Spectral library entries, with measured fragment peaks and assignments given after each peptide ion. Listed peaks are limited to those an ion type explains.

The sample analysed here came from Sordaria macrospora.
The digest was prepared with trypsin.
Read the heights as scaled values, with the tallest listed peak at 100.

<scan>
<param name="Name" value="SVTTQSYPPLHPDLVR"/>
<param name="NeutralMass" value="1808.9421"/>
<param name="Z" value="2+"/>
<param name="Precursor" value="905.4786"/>
<data>
<p mz="159.113" intensity="3.4" label="a2"/>
<p mz="175.120" intensity="3.7" label="y1"/>
<p mz="185.092" intensity="3.2" label="internal TT-18"/>
<p mz="187.108" intensity="5.5" label="b2"/>
<p mz="198.089" intensity="1.1" label="internal QS-18"/>
<p mz="203.103" intensity="2.0" label="internal TT"/>
<p mz="216.100" intensity="1.5" label="internal QS"/>
<p mz="230.113" intensity="2.0" label="internal TQ"/>
<p mz="270.147" intensity="1.7" label="b3-18"/>
<p mz="288.154" intensity="2.6" label="b3"/>
<p mz="299.134" intensity="1.8" label="internal TQS-18"/>
<p mz="313.151" intensity="2.0" label="internal TTQ-18"/>
<p mz="317.148" intensity="1.4" label="internal TQS"/>
<p mz="331.160" intensity="2.5" label="internal TTQ"/>
<p mz="371.192" intensity="5.1" label="b4-18"/>
<p mz="387.272" intensity="6.7" label="y3"/>
<p mz="418.195" intensity="1.7" label="internal TTQS"/>
<p mz="445.255" intensity="3.5" label="internal PPLH"/>
<p mz="499.253" intensity="1.8" label="b5-18"/>
<p mz="522.303" intensity="9.5" label="y9^2+"/>
<p mz="586.284" intensity="4.6" label="b6-18"/>
<p mz="599.352" intensity="19.1" label="y5"/>
<p mz="604.293" intensity="2.7" label="b6"/>
<p mz="657.338" intensity="1.2" label="internal PPLHPD"/>
<p mz="736.410" intensity="7.7" label="y6"/>
<p mz="749.347" intensity="2.0" label="b7-18"/>
<p mz="812.430" intensity="1.2" label="y14^2+"/>
<p mz="946.554" intensity="11.2" label="y8"/>
<p mz="1025.599" intensity="2.2" label="y9-18"/>
<p mz="1026.579" intensity="2.4" label="y9-17"/>
<p mz="1043.598" intensity="100.0" label="y9"/>
<p mz="1206.667" intensity="13.3" label="y10"/>
<p mz="1211.599" intensity="3.5" label="b11"/>
<p mz="1293.697" intensity="19.1" label="y11"/>
<p mz="1404.715" intensity="1.7" label="y12-17"/>
<p mz="1421.750" intensity="4.9" label="y12"/>
<p mz="1522.787" intensity="2.2" label="y13"/>
<p mz="1623.827" intensity="1.7" label="y14"/>
</data>
</scan>
How sure: confident

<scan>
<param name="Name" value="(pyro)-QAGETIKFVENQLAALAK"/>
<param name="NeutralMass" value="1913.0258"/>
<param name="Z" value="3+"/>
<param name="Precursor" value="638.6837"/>
<data>
<p mz="147.113" intensity="22.7" label="y1"/>
<p mz="155.081" intensity="6.4" label="a2"/>
<p mz="183.077" intensity="6.7" label="b2"/>
<p mz="185.128" intensity="5.7" label="internal LA"/>
<p mz="187.071" intensity="54.7" label="internal GE"/>
<p mz="212.104" intensity="5.2" label="a3"/>
<p mz="218.150" intensity="37.6" label="y2"/>
<p mz="242.185" intensity="4.4" label="internal IK"/>
<p mz="243.109" intensity="14.2" label="internal NQ"/>
<p mz="256.166" intensity="24.5" label="internal LAA"/>
<p mz="270.107" intensity="14.8" label="internal GET-18"/>
<p mz="288.120" intensity="6.8" label="internal GET"/>
<p mz="327.202" intensity="7.6" label="internal AALA"/>
<p mz="331.235" intensity="10.5" label="y3"/>
<p mz="369.142" intensity="5.1" label="b4"/>
<p mz="402.270" intensity="27.1" label="y4"/>
<p mz="452.180" intensity="45.6" label="b5-18"/>
<p mz="470.188" intensity="36.7" label="b5"/>
<p mz="473.308" intensity="100.0" label="y5"/>
<p mz="490.301" intensity="6.4" label="internal TIKF"/>
<p mz="504.281" intensity="9.5" label="internal KFVE"/>
<p mz="565.262" intensity="47.6" label="b6-18"/>
<p mz="583.272" intensity="22.5" label="b6"/>
<p mz="586.394" intensity="74.0" label="y6"/>
<p mz="697.418" intensity="10.7" label="y7-17"/>
<p mz="714.451" intensity="12.8" label="y7"/>
<p mz="811.460" intensity="8.2" label="y8-17"/>
<p mz="828.497" intensity="27.0" label="y8"/>
<p mz="840.429" intensity="22.1" label="b8-18"/>
<p mz="858.433" intensity="82.0" label="b8"/>
<p mz="939.493" intensity="10.2" label="b9-18"/>
<p mz="957.505" intensity="41.3" label="b9"/>
<p mz="1086.539" intensity="14.3" label="b10"/>
<p mz="1200.589" intensity="7.2" label="b11"/>
</data>
</scan>
How sure: confident